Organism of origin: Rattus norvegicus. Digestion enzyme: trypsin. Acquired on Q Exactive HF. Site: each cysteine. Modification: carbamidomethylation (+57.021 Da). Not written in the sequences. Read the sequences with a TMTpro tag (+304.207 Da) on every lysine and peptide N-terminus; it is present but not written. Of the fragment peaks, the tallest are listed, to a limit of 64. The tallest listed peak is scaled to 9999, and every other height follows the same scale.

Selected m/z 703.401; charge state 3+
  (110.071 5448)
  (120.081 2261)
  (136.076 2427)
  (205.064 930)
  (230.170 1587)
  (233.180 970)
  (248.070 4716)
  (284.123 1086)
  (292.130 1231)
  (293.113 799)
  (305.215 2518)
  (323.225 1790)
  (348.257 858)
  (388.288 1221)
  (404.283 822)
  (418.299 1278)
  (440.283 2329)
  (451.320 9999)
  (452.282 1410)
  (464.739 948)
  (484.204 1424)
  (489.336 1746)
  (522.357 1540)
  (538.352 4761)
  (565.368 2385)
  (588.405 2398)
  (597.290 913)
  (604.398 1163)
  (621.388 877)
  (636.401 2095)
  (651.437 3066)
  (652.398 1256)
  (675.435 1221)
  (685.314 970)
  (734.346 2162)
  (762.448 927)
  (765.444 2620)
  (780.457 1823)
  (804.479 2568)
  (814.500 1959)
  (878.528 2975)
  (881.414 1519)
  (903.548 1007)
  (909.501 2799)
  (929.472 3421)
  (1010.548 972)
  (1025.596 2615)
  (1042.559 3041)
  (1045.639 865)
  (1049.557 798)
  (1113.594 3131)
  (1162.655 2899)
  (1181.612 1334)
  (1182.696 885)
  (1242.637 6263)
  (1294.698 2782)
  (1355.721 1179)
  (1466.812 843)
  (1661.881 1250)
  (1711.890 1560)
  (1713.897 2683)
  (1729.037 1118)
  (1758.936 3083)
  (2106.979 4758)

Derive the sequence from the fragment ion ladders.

The 3+ precursor at m/z 703.401 corresponds to a neutral mass of 2107.181 Da.

Series: y; read from: C-terminus; start: water plus a proton (19.018):
y1 451.320: +432.302 = K(+304.21)
y2 538.352: +87.032 = S
y3 651.437: +113.085 = L/I
y4 814.500: +163.063 = Y
The whole peptide (MH+) lies 1293.69 above the last y ion, matching a stretch that the mass alone does not identify

Starting from a proton (1.007), the b series reads from the N-terminus:
b1 452.282: +451.275 = F with the terminal +304.21
b2 565.368: +113.086 = L/I
b3 652.398: +87.030 = S
b4 780.457: +128.059 = Q
b5 909.501: +129.044 = E
b6 1010.548: +101.047 = T
b8 1181.612: +171.064 = a gap (could be G + N, in either order)
b9 1294.698: +113.086 = L/I

So far the sequence reads FLSQET[171.064]LYLSK, with masses in place of the unread parts. L is written for L/I.

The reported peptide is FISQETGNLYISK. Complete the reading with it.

171.064 = GN (calculated 171.064)
The whole peptide comes to 2107.181 Da, against 2107.181 measured.

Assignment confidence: 99%
Fragment assignments:
120.081	imm(F)
136.076	imm(Y)
305.215	tag ion
451.320	y1
452.282	b1
538.352	y2
565.368	b2
651.437	y3
652.398	b3
762.448	b4-18
780.457	b4
814.500	y4
909.501	b5
1010.548	b6
1049.557	b7-18
1181.612	b8
1294.698	b9